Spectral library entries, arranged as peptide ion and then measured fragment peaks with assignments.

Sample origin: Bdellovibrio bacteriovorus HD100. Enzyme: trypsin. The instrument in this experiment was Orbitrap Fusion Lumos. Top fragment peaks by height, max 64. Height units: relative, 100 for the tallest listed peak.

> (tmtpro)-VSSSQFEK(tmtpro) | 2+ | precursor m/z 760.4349
(226.816, 26)
(226.832, 10)
(230.170, 19)
(232.177, 4)
(233.180, 5)
(243.375, 2)
(250.244, 2)
(305.214, 24) "cleaved tag"
(323.224, 2)
(357.071, 3)
(361.028, 2)
(376.288, 22) "a1"
(388.288, 6)
(403.282, 2)
(404.283, 49) "b1"
(451.320, 40) "y1"
(477.003, 4)
(491.314, 17) "b2"
(508.344, 2)
(558.856, 3)
(560.335, 2) "b3-H2O"
(562.354, 3) "y2-H2O"
(578.348, 13) "b3"
(580.362, 22) "y2"
(637.388, 3) "a4"
(647.367, 4) "b4-H2O"
(665.379, 11) "b4"
(682.406, 4)
(722.948, 2)
(727.431, 23) "y3"
(751.436, 12) "precursor-H2O^2+"
(751.918, 4) "precursor-NH3^2+"
(765.442, 6) "a5"
(775.428, 3) "b5-H2O"
(793.436, 30) "b5"
(837.480, 2) "y4-H2O"
(838.466, 5) "y4-NH3"
(855.494, 9) "y4"
(887.423, 3)
(912.508, 7) "a6"
(940.505, 17) "b6"
(942.521, 12) "y5"
(955.451, 5)
(961.472, 5)
(1029.550, 13) "y6"
(1041.552, 3) "a7"
(1061.083, 2)
(1069.550, 31) "b7"
(1087.559, 9)
(1099.553, 3) "y7-NH3"
(1116.586, 41) "y7"
(1126.547, 4)
(1135.578, 2)
(1155.943, 3)
(1163.563, 3)
(1209.619, 3)
(1215.650, 14)
(1287.681, 6)
(1290.695, 17)
(1346.730, 10)
(1347.721, 12)
(1358.727, 67)
(1361.734, 25)
(1364.742, 100)
How sure: 99%

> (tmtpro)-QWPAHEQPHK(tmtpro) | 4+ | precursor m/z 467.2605
(159.091, 34) "Imm-W"
(226.824, 29)
(230.170, 5)
(241.155, 8)
(245.124, 11)
(248.194, 4)
(262.150, 4)
(267.108, 5)
(269.149, 3)
(287.670, 7)
(294.694, 7) "y2^2+"
(305.214, 9) "cleaved tag"
(306.156, 4) "int(PAH)"
(323.225, 7)
(343.220, 8) "y3^2+"
(360.536, 6) "y6^3+"
(362.236, 7)
(377.156, 8)
(386.214, 19)
(398.737, 6) "y4-NH3^2+"
(405.278, 8) "a1"
(408.187, 6)
(433.273, 56) "b1"
(451.320, 27) "y1"
(458.252, 18)
(508.339, 4)
(509.305, 26)
(527.276, 6) "b6^2+"
(540.299, 13) "y6^2+"
(563.256, 7) "int(PAHEQ)"
(575.815, 5) "y7^2+"
(588.379, 12) "y2"
(591.310, 7) "b7^2+"
(591.357, 7) "a2"
(619.353, 26) "b2"
(624.345, 13) "y8^2+"
(644.372, 7)
(665.308, 9)
(672.367, 24)
(685.432, 27) "y3"
(759.401, 9)
(761.368, 11)
(772.374, 93)
(774.375, 42)
(775.384, 49)
(778.393, 100)
(800.372, 6)
(801.372, 7)
(803.374, 6)
(805.380, 3)
(806.388, 4)
(807.390, 9)
(918.501, 2)
(942.529, 2) "y5"
(1076.560, 2)
(1084.607, 2)
(1086.541, 2)
(1090.583, 2)
(1092.567, 2)
(1093.572, 2)
(1155.925, 2)
(1284.005, 1)
How sure: 99%

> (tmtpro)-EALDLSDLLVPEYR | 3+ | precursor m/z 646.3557
(144.343, 3)
(155.081, 12)
(158.092, 3) "y1-NH3"
(175.118, 14) "y1"
(201.122, 4) "int(LS)"
(226.821, 53)
(227.102, 26) "int(PE)"
(229.117, 10) "int(LD)"
(242.147, 3)
(244.091, 10)
(258.107, 4)
(282.641, 5) "y4^2+"
(284.123, 11)
(298.139, 7)
(300.155, 3) "int(ALD)"
(305.213, 3) "cleaved tag"
(309.692, 6)
(321.154, 8) "y2-NH3"
(338.181, 27) "y2"
(367.204, 8)
(386.202, 3)
(390.163, 4) "int(PEY)"
(392.244, 8)
(398.700, 3)
(423.746, 6)
(431.251, 5)
(434.256, 21) "b1"
(458.258, 4)
(463.321, 3)
(467.261, 5)
(491.313, 22)
(505.294, 19) "b2"
(531.287, 52)
(547.251, 16) "y4-NH3"
(564.276, 64) "y4"
(576.402, 5)
(604.396, 32)
(618.376, 20) "b3"
(621.421, 4)
(629.286, 6)
(663.344, 43) "y5"
(704.462, 4)
(732.461, 16)
(733.403, 100) "b4"
(745.127, 5)
(745.198, 3)
(776.427, 35) "y6"
(833.493, 7)
(846.484, 10) "b5"
(861.497, 25)
(889.507, 10) "y7"
(919.388, 3)
(933.505, 4)
(1004.531, 10) "y8"
(1008.567, 10)
(1047.554, 4)
(1048.546, 53) "b7"
(1065.585, 12)
(1091.575, 6) "y9"
(1161.625, 6) "b8"
(1214.130, 3)
(1380.352, 3)
(1729.124, 4)
How sure: 99%